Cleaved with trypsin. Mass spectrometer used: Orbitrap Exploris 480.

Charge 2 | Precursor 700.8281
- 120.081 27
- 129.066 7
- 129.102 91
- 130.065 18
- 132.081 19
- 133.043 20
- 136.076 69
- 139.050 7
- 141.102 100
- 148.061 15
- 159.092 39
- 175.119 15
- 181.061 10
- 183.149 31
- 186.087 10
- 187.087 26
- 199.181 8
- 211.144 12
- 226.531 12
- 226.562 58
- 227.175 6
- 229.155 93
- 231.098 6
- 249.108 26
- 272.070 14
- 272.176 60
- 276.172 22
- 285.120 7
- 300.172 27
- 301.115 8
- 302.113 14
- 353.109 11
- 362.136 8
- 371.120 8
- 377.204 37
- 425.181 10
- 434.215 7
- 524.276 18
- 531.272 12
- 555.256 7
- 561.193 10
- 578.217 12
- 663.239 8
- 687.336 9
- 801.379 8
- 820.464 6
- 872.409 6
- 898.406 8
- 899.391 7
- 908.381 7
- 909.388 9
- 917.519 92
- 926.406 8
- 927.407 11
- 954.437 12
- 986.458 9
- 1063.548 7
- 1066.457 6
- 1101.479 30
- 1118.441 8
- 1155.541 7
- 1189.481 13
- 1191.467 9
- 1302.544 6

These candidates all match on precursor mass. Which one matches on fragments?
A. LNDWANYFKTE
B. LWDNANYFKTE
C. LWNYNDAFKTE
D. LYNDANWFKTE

Option B.

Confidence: very high
Ion assignments: 136.076: imm. Y, 272.176: a2, 159.092: imm. W, 377.204: y3, 1101.479: y9, 120.081: imm. F, 300.172: b2, 249.108: y2, 524.276: y4, 148.061: y1, 425.181: internal NYF, 986.458: y8, 687.336: y5, 301.115: internal DNA, 801.379: y6, 231.098: y2-H2O, 872.409: y7